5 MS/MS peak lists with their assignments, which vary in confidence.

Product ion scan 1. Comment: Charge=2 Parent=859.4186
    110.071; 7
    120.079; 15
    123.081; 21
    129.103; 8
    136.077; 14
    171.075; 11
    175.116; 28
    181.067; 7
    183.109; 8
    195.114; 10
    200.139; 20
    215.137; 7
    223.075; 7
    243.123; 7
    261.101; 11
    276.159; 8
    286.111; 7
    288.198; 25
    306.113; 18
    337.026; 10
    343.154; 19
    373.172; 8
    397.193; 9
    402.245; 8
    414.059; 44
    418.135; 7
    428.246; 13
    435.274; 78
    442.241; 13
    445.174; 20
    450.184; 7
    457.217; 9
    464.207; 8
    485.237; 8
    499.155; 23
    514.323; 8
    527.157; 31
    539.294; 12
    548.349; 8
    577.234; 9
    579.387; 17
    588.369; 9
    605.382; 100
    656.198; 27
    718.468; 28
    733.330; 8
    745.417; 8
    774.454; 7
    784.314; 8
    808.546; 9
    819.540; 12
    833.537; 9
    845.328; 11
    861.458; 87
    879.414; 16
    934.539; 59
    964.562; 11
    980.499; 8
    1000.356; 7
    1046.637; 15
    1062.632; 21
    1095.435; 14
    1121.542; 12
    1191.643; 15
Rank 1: DM(+15.99)C(+47.98)LEKDTLGLFLR
P(correct): 90%
Elemental formula: C72H120N18O26S2
Share of listed intensity explained: 48%
Bond coverage: 10 of 13
Peak identities:
175.116	y1 +R
288.198	y2 +L
435.274	y3 +F
548.349	y4 +L
605.382	y5 +G
718.468	y6 +L
934.539	y8 +DT
1062.632	y9 +K
414.059	b3 +DM(+15.99)C(+47.98)
527.157	b4 +L
656.198	b5 +E
1000.356	b8 +KDT
1095.435	b9-H2O
577.234	b10-NH3(2+)
499.155	a4
373.172	internal-EKD
120.079	immonium F

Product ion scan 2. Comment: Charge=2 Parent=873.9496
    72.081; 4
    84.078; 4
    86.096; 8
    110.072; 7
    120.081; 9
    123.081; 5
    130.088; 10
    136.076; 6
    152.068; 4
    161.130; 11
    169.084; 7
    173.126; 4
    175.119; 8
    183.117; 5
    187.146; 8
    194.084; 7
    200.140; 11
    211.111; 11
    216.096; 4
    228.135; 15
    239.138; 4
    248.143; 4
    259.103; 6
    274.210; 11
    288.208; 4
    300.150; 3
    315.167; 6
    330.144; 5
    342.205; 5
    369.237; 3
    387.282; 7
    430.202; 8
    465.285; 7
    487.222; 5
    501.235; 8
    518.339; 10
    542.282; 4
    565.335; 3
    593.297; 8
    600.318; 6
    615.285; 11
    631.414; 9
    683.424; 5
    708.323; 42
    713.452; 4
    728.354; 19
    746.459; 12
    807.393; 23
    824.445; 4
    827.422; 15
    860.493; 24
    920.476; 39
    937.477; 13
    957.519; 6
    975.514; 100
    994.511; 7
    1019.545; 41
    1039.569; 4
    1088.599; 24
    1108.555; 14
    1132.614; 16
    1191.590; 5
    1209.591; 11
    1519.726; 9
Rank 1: VQSDGQIVLVDDW(+31.99)IK
P(correct): 80%
Peak identities:
593.297	y4
708.323	y5 +D
807.393	y6 +V
920.476	y7 +L
1019.545	y8 +V
1132.614	y9 +I
228.135	b2 +VQ
315.167	b3 +S
487.222	b5 +DG
615.285	b6 +Q
728.354	b7 +I
827.422	b8 +V
1039.569	b10 +LV
130.088	y1-NH3
211.111	b2-NH3
200.140	a2
72.081	immonium V
86.096	immonium L/I

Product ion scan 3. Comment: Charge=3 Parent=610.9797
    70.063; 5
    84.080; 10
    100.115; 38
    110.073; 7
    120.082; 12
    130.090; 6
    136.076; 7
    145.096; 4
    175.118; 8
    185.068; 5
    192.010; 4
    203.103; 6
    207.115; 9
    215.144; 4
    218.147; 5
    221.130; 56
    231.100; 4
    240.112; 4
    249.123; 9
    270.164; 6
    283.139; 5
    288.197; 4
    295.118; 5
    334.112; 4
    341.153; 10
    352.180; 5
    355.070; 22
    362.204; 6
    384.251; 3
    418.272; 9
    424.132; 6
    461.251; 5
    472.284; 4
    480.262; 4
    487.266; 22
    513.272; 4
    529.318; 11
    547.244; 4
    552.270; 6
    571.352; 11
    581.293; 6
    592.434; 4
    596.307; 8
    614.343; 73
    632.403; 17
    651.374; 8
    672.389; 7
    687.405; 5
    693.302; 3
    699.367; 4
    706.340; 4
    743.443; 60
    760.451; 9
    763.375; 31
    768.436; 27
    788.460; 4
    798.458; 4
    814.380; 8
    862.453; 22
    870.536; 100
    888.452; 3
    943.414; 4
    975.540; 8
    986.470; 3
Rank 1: TAIHEVM(+31.99)EQQTISIAK
P(correct): 40%
Peak identities:
218.147	y2 +AK
418.272	y4 +SI
632.403	y6 +TI
760.451	y7 +Q
552.270	b5
814.380	b7 +VM(+31.99)
943.414	b8 +E
743.443	y7-NH3
145.096	a2
84.080	immonium K-NH3
110.073	immonium H

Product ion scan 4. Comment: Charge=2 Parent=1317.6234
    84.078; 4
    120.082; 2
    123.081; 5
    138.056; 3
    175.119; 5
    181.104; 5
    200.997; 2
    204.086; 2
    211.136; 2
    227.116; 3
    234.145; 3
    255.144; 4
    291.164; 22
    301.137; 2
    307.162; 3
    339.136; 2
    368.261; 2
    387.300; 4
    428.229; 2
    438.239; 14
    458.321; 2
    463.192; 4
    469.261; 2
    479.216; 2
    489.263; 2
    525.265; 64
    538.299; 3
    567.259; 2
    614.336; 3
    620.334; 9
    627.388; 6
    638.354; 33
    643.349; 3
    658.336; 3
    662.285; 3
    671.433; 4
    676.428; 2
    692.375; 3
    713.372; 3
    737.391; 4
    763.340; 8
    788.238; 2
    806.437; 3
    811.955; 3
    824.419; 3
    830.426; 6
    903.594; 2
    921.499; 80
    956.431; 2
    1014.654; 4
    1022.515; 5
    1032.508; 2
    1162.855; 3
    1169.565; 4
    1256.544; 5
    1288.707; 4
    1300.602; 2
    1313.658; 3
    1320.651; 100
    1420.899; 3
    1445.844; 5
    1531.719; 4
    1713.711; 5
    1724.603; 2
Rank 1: AGGIETIANEFSDRC(+47.98)TPSVISFGSK
P(correct): 35%
Peak identities:
234.145	y2 +SK
291.164	y3 +G
438.239	y4 +F
525.265	y5 +S
638.354	y6 +I
921.499	y9 +PSV
1531.719	y14
713.372	b8
1713.711	b16
620.334	y6-H2O
806.437	y8-H2O
120.082	immonium F

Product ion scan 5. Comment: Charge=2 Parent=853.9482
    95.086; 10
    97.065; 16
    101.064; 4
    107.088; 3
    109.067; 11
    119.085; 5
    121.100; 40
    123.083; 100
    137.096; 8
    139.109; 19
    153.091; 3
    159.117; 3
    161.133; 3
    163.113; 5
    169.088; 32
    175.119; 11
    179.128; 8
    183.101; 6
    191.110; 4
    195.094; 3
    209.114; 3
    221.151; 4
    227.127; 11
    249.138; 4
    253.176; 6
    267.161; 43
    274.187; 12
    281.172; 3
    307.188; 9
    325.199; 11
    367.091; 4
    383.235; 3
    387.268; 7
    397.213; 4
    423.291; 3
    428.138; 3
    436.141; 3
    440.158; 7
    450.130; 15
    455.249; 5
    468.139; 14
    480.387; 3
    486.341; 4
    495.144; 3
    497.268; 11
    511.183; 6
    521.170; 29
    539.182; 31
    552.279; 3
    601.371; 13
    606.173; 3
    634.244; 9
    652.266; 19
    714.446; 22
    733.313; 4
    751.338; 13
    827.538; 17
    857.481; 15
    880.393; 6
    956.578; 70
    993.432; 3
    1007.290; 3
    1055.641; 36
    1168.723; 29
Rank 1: SC(+47.98)QTALVEILDVIVR
P(correct): 85%
Elemental formula: C72H127N19O26S
Share of listed intensity explained: 45%
Bond coverage: 12 of 14
Peak identities:
175.119	y1 +R
274.187	y2 +V
387.268	y3 +I
486.341	y4 +V
601.371	y5 +D
714.446	y6 +L
827.538	y7 +I
956.578	y8 +E
1055.641	y9 +V
1168.723	y10 +L
367.091	b3 +SC(+47.98)Q
468.139	b4 +T
539.182	b5 +A
652.266	b6 +L
751.338	b7 +V
450.130	b4-H2O
521.170	b5-H2O
634.244	b6-H2O
733.313	b7-H2O
511.183	a5

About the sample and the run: Sample species: Homo sapiens. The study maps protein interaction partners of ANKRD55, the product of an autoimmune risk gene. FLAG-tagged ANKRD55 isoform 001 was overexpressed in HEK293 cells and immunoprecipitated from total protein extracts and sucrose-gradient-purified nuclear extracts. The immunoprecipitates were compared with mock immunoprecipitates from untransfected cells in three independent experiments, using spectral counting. Digestion protease: trypsin. Acquired with CID fragmentation.